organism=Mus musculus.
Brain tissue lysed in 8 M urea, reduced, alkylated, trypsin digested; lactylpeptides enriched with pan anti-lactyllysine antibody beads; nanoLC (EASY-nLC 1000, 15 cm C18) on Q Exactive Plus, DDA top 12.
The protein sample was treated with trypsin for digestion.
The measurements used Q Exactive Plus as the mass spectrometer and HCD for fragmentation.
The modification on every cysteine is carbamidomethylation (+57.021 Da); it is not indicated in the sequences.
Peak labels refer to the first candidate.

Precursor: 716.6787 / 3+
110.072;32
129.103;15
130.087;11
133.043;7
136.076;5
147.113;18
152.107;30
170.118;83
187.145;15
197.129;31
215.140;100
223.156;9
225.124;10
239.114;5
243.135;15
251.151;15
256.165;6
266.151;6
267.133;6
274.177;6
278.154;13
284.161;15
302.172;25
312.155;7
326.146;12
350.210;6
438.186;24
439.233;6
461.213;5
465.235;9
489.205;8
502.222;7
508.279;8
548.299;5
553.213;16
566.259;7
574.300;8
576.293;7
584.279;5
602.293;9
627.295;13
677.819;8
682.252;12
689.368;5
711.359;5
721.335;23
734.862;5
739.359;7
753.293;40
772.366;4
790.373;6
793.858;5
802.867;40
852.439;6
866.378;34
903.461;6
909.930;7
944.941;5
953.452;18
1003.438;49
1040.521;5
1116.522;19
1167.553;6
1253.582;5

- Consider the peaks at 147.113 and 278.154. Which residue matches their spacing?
  Here the gap is 131.041, a match for methionine (M) with its residue mass of 131.040.

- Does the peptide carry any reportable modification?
  Yes, record hydroxyisobutyrylation on K4.

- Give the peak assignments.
  y1 147.113; y2 278.154; y3 438.186; y4 553.213; y5 682.252; y6 753.293; y7 866.378; y8 1003.438; y8++ 502.222; y9 1116.522; y10 1253.582; y10++ 627.295; y11++ 677.819; y12++ 721.335; y13++ 802.867; y14++ 909.930; y15++ 953.452; b2 243.135; y1-H2O 129.103; y1-NH3 130.087; y13-H2O++ 793.858; y15-NH3++ 944.941; b2-H2O 225.124; b3-H2O 312.155; b11-H2O++ 689.368; a2 215.140; a3 302.172; int HL-CO 223.156; int TH 239.114; int HL 251.151; int STH 326.146; int STHL 439.233; int SK(hib)Y 465.235; immonium H 110.072; immonium C(cam) 133.043; immonium Y 136.076

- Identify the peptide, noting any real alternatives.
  {"ELSK(hib)YSTHLHLAEDCMK": "90%"}

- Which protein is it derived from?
  Syntaxin-binding protein 1 (Stxbp1, O08599), residues 340 to 356.

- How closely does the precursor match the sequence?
  Error +5.4 ppm vs. calculated m/z 716.6749.